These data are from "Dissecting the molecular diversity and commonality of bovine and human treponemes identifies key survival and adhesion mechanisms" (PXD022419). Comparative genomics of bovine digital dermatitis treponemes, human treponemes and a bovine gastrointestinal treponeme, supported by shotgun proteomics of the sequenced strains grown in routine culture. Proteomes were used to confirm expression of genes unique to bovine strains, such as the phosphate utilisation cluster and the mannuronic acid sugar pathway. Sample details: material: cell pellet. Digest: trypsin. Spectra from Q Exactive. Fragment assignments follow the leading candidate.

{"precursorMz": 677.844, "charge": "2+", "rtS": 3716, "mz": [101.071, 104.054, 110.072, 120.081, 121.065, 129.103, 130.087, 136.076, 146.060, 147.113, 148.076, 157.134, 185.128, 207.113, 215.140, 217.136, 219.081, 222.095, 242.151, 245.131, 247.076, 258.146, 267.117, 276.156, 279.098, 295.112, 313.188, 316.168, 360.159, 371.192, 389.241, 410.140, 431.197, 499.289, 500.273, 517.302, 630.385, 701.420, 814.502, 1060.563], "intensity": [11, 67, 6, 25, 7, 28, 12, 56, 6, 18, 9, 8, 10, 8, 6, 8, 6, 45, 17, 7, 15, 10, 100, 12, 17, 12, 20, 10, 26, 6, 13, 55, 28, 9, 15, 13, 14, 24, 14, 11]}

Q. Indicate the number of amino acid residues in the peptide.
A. Its length is 11 residues.

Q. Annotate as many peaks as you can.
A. y1 = 147.113, y2 = 276.156, y3 = 389.241, y4 = 517.302, y5 = 630.385, y6 = 701.420, y7 = 814.502, b2 = 295.112, b3 = 410.140, y1-H2O = 129.103, y1-NH3 = 130.087, y2-H2O = 258.146, y4-H2O = 499.289, y4-NH3 = 500.273, a2 = 267.117, internal LA-CO = 157.134, internal LA = 185.128, internal ML-CO = 217.136, internal DM-CO = 219.081, internal IQ = 242.151, internal ML = 245.131, internal DM = 247.076, internal YD = 279.098, internal AIQ = 313.188, internal MLA = 316.168, internal DML = 360.159, internal QLE = 371.192, internal DMLA = 431.197, Imm-Q = 101.071, Imm-M = 104.054, Imm-Y = 136.076

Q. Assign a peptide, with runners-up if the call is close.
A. MYDMLAIQLEK, high

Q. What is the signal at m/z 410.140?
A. The peak at m/z 410.140 belongs to b3, i.e. the first 3 residues (MYD), charge 1+.

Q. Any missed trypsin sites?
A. It has none.

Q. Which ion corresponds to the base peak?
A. m/z 267.117 is identified as a2, representing the first 2 residues (MY), charge 1+, minus CO.

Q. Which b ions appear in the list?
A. b2 and b3.